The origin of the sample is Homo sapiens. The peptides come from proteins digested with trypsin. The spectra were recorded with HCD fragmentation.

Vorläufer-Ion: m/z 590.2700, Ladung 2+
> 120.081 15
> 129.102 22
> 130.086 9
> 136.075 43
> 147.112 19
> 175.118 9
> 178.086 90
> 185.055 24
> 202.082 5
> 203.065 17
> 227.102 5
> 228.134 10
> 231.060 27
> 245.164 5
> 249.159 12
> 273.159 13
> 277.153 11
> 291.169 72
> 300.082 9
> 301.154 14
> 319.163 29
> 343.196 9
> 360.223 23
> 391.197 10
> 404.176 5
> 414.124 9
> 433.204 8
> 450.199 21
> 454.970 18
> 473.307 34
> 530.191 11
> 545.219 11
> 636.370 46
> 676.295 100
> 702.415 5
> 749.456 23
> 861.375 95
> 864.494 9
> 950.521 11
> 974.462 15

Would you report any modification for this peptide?
Yes, modified as follows: acetylation on the N-terminus.

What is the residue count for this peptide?
Residue count: 10.

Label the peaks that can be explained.
129.102 is y1-H2O | 130.086 is y1-NH3 | 136.075 is imm Y | 147.112 is y1 | 178.086 is a1 | 227.102 is internal PE | 291.169 is a2 | 301.154 is b2-H2O | 319.163 is b2 | 450.199 is y4 | 530.191 is internal PEMGD | 676.295 is y6 | 861.375 is b7 | 974.462 is y9

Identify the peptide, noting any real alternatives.
[+42.0106]-YLGQPEMGDK - very strong

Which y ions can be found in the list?
y1, y4, y6 and y9.